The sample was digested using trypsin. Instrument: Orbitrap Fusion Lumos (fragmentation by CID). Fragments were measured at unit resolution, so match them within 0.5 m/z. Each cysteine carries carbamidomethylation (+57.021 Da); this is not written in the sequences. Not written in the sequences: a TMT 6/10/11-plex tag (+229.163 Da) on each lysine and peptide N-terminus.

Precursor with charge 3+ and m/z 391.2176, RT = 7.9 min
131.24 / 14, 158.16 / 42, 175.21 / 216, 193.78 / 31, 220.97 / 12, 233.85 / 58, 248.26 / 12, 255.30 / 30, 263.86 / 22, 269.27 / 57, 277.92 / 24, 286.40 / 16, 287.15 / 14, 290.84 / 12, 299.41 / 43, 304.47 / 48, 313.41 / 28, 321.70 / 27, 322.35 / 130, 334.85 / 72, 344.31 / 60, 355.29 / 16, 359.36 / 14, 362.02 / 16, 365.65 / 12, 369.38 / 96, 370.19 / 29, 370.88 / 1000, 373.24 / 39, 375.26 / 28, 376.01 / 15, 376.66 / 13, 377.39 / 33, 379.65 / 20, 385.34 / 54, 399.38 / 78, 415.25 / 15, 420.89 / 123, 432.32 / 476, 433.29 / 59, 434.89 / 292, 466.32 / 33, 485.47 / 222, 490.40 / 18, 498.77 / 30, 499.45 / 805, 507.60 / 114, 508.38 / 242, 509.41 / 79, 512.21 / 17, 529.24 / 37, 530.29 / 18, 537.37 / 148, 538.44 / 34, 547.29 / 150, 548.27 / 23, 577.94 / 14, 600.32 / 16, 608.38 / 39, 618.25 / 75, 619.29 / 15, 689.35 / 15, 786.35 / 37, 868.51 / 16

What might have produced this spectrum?
RPAADGAER
ID confidence: very high, 99%

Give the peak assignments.
mz,ion
158.16,y1-NH3
175.21,y1
193.78,b1^2
277.92,b3^2
313.41,b4^2
370.88,b5^2
375.26,y3
399.38,b6^2
432.32,y4
433.29,y4+i
434.89,b7^2
466.32,b2-NH3
499.45,b8^2
537.37,b3-NH3
538.44,b3-NH3+i
547.29,y5
548.27,y5+i
618.25,y6
619.29,y6+i
689.35,y7
786.35,y8

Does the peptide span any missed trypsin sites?
It has none.